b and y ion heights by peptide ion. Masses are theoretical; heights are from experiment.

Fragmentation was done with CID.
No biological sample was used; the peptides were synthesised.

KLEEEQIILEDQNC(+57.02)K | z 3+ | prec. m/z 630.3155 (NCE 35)
242.186	4	b2
307.143	10	y2
315.161	2	b5^2
332.640	2	y5^2
371.229	8	b3
379.190	5	b6^2
397.161	12	y6^2
421.186	37	y3
435.732	29	b7^2
453.703	39	y7^2
492.274	66	b8^2
500.271	7	b4
510.245	27	y8^2
549.245	95	y4
566.787	4	y9^2
613.337	96	b10^2
664.272	82	y5
670.851	11	b11^2
734.880	33	b12^2
757.373	22	b6
759.859	4	y12^2
791.902	20	b13^2
793.315	100	y6
870.457	72	b7
871.917	47	b14^2
880.922	2	y14^2
906.399	92	y7
983.541	61	b8
1019.483	15	y8
1096.625	10	b9
1225.667	3	b10

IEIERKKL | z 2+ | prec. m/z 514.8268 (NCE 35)
243.134	16	b2
260.197	8	y2
356.218	3	b3
385.232	4	b6^2
388.292	2	y3
393.763	31	y6^2
449.279	100	b7^2
458.285	36	y7^2
485.261	5	b4
544.393	8	y4
641.362	3	b5
673.436	7	y5
769.457	22	b6
786.520	18	y6
897.552	2	b7
915.562	3	y7

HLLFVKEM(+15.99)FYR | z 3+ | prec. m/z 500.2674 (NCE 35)
175.119	4	y1
251.150	41	b2
316.647	4	y4^2
338.182	4	y2
364.234	4	b3
369.737	2	b6^2
381.168	2	y5^2
434.258	6	b7^2
445.215	15	y6^2
485.251	11	y3
494.750	24	y7^2
511.303	6	b4
568.284	38	y8^2
610.371	18	b5
624.826	100	y9^2
632.286	9	y4
662.842	1	b10^2
681.368	67	y10^2
738.466	5	b6
761.329	20	y5
889.424	6	y6
988.492	2	y7

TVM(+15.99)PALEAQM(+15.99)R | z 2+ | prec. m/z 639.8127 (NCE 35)
322.154	1	y2
348.159	14	b3
450.213	3	y3
466.237	2	y8^2
516.249	3	b5
521.250	6	y4
539.755	100	y9^2
589.289	2	y10^2
629.333	7	b6
650.293	10	y5
758.375	4	b7
763.377	5	y6
829.412	1	b8
834.414	1	y7
931.467	70	y8
1078.502	5	y9

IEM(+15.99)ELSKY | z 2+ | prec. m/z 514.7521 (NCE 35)
182.081	21	y1
243.134	13	b2
310.176	28	y2
390.169	7	b3
393.689	4	y6^2
397.208	12	y3
424.215	19	b7^2
458.210	2	y7^2
519.212	1	b4
632.296	17	b5
639.335	6	y5
719.328	100	b6
786.370	21	y6
847.423	34	b7
915.413	4	y7

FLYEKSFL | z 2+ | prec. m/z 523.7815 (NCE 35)
261.160	30	b2
279.170	1	y2
393.705	5	y6^2
424.223	5	b3
450.247	1	y7^2
458.234	3	b7^2
494.297	4	y4
553.266	2	b4
623.340	13	y5
681.361	1	b5
768.393	3	b6
786.403	100	y6
899.487	3	y7
915.461	9	b7

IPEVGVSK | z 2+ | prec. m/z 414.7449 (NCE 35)
211.144	3	b2
234.145	2	y2
340.187	1	b3
358.203	100	y7^2
390.235	2	y4
489.303	3	y5
618.346	14	y6
715.398	28	y7

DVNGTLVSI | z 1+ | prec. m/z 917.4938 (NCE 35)
386.167	1	b4
487.215	3	b5
589.356	2	y6
600.299	27	b6
699.367	100	b7
703.398	9	y7
786.399	42	b8

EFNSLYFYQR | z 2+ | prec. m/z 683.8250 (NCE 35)
277.118	3	b2
303.178	6	y2
391.161	2	b3
466.241	29	y3
478.193	3	b4
545.769	2	y8^2
591.277	15	b5
613.309	55	y4
619.304	1	y9^2
754.341	8	b6
776.373	100	y5
889.457	14	y6
901.409	4	b7
976.489	10	y7
1064.472	2	b8
1090.532	11	y8
1192.531	6	b9